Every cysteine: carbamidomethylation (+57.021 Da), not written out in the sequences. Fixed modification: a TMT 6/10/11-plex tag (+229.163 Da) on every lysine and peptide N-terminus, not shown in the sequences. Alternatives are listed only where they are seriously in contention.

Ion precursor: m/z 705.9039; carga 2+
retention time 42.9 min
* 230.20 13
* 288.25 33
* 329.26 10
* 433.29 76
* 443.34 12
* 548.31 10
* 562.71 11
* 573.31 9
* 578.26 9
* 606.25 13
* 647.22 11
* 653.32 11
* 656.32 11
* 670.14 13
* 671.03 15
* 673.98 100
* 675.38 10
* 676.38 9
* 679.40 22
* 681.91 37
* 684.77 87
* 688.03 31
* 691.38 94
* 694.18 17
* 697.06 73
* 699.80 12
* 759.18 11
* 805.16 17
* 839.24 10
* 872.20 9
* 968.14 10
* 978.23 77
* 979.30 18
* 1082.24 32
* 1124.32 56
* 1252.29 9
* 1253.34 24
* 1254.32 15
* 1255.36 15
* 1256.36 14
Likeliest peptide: VNYGSLDGK, high
Monoisotopic mass: 1409.7920 Da | Mass error: +0.9 ppm | Matched intensity: 34% | Source protein: Histone acetyltransferase KAT6B (KAT6B, Q8WYB5) | Residues: 174-182
Annotated peaks: y2 (433.29); y3 (548.31); y6 (805.16); y7 (968.14); y8 (1082.24); b1 (329.26); b2 (443.34); b3 (606.25); b7 (978.23); a3 (578.26); precursor-H2O++ (697.06); b7 isotope (979.30)

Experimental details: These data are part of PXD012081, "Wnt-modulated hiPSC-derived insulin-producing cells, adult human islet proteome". The material is from Homo sapiens. The sample: run type: fraction series; material: hiPSC-derived pancreatic endocrine cells and adult pancreatic islets (mixed in TMT pool); extract: basic pH reversed-phase peptide fraction. Digested with trypsin. Acquisition details: instrument Orbitrap Fusion, fragmentation CID. Fragment m/z values are accurate only to about 0.5.